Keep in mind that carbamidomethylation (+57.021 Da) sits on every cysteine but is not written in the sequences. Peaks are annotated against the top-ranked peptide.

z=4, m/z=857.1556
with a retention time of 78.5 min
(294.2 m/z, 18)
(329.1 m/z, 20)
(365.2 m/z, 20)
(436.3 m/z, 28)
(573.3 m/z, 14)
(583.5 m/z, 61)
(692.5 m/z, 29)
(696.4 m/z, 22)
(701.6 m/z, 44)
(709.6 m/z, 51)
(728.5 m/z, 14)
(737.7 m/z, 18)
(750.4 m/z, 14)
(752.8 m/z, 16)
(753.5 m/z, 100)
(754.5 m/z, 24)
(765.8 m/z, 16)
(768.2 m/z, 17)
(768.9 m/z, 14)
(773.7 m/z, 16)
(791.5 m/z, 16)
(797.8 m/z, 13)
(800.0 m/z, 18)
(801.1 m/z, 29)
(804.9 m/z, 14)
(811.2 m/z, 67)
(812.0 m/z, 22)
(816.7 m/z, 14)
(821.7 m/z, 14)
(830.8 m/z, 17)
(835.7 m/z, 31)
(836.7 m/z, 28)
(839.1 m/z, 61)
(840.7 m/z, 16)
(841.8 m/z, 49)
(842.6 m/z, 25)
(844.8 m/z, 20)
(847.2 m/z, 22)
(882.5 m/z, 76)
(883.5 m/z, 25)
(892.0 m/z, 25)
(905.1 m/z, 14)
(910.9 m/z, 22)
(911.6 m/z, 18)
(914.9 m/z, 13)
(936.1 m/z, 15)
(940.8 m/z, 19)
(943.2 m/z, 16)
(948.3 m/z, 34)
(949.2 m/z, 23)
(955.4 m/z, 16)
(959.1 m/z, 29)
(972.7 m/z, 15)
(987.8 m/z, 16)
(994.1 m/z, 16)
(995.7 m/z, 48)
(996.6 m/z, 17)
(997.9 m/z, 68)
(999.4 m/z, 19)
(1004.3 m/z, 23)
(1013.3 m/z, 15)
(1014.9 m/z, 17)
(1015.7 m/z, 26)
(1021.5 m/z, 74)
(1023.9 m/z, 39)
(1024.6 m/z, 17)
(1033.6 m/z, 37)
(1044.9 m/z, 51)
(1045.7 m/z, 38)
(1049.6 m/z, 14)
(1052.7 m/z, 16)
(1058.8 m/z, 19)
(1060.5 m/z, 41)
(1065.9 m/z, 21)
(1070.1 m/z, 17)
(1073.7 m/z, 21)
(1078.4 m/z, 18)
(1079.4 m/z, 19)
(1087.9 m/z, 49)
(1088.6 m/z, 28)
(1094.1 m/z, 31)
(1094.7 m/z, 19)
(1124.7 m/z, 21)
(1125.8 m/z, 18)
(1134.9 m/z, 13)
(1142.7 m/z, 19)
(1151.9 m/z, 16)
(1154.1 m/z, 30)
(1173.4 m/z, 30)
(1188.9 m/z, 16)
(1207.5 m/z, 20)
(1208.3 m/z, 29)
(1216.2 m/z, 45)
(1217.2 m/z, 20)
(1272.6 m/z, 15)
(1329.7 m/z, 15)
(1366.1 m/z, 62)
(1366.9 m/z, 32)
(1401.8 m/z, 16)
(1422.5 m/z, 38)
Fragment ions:
753.5: y7
882.5: y8
1366.1: b25^2+
583.5: y5
1087.9: b20^2+
995.7: y9
1216.2: b22^2+
701.6: b13^2+
1023.9: b19^2+
1422.5: b26^2+
1033.6: y28^3+
959.1: b18^2+
436.3: y4
883.5: y8 isotope
754.5: y7 isotope
696.4: y6
1124.7: y10
365.2: y3
329.1: b3
294.2: y2
1125.8: y10 isotope
996.6: y9 isotope
1151.9: b21^2+
1401.8: b13
1013.3: y18^2+
1272.6: b23^2+
Best match: NDVTGQTAMAHFQPTTSEEQQELEGLFAAFK
ID confidence: almost certain
Mods: none; Elemental formula: C149H225N39O52S; Calculated monoisotopic mass: 3424.5881 Da; Matched intensity: 34%; Bonds covered: 14 of 30; Protein match: Uncharacterized protein (Tb04.2L9.800, Q581S8); Precursor neutral mass: 3424.593 Da; Order not fixed by the main ion series: N1-V3, T4-Q13, P14-E18, F30-K31

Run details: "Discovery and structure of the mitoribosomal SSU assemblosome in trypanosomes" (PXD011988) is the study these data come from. Material from Trypanosoma brucei brucei TREU927 was analysed. Affinity-purified small subunit assembly intermediate of the Trypanosoma brucei mitochondrial ribosome was analysed by LC-MS/MS to inventory mitoribosomal proteins and maturation factors. The inventory supported a cryo-EM structure. No comparison groups are designed. Recorded for this sample: strain: TREU927; material: affinity-purified mitoribosomal small subunit assembly intermediate. Digestion: trypsin. Instrument used: LTQ Orbitrap Elite. Expect fragment mass errors of up to 0.5 m/z.